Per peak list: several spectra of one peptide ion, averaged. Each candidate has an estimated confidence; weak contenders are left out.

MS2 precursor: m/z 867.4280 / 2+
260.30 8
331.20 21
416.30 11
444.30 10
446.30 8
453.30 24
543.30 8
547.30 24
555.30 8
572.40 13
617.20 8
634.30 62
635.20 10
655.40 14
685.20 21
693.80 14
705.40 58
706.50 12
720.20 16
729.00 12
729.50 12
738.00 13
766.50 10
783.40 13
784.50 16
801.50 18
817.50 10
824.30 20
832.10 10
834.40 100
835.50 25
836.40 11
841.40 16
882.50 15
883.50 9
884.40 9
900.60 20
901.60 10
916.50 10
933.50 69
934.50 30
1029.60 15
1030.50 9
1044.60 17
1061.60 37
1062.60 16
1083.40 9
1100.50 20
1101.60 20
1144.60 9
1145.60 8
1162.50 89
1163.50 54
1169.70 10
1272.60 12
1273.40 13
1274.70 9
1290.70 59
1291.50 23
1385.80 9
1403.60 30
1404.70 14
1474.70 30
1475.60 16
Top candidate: MQALQTQVEASTNNAK
Posterior probability: 0.99
Lower-ranked matches: n/a
Molecular formula: C70H120N22O27S
Calculated monoisotopic mass: 1732.8414 Da
Bonds covered: 11 of 15
From protein: Uncharacterized protein C9E9.04 (SPAC9E9.04, O14290)
Position in protein: 134-149
Organism: Schizosaccharomyces pombe
Annotation: 446.30 -> y4 | 547.30 -> y5 | 634.30 -> y6 | 705.40 -> y7 | 834.40 -> y8 | 933.50 -> y9 | 1061.60 -> y10 | 1162.50 -> y11 | 1290.70 -> y12 | 1403.60 -> y13 | 1474.70 -> y14 | 738.00 -> y14^2+ | 331.20 -> b3 | 444.30 -> b4 | 572.40 -> b5 | 801.50 -> b7 | 900.60 -> b8 | 1029.60 -> b9 | 1100.50 -> b10 | 916.50 -> y9-NH3 | 1144.60 -> y11-H2O | 1272.60 -> y12-H2O | 555.30 -> b5-NH3 | 655.40 -> b6-H2O | 783.40 -> b7-H2O | 882.50 -> b8-H2O | 416.30 -> a4 | 635.20 -> y6 M+1 | 706.50 -> y7 M+1 | 835.50 -> y8 M+1 | 901.60 -> b8 M+1 | 934.50 -> y9 M+1 | 1030.50 -> b9 M+1 | 1062.60 -> y10 M+1 | 1163.50 -> y11 M+1 | 1291.50 -> y12 M+1 | 1404.70 -> y13 M+1 | 1475.60 -> y14 M+1

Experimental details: Origin (species): Schizosaccharomyces pombe. The data were collected using CID fragmentation. Fragment tolerance: 0.5 m/z.